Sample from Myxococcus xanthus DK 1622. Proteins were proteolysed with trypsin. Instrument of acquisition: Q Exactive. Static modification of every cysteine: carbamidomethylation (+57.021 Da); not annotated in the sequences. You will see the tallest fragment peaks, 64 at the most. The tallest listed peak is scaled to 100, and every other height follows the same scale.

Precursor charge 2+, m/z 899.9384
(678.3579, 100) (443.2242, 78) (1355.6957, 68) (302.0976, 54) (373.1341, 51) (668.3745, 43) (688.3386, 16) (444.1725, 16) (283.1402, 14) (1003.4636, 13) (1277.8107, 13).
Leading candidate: DDAAAPPHQVEPKPGQAA (confidence 0.90)
Intensity explained: 94%
Protein match: Efflux transporter, AcrB/AcrD/AcrF family, inner membrane component (MXAN_0667, Q1DEI8)
Organism: Myxococcus xanthus
Precursor neutral mass: 1797.862 Da
What each peak is: internal PGQ at 283.14, b3 at 302.10, b4 at 373.13, y5 at 443.22, b5 at 444.17, y7 at 668.37, y13++ at 678.36, internal PPHQVE at 688.34, y13 at 1355.70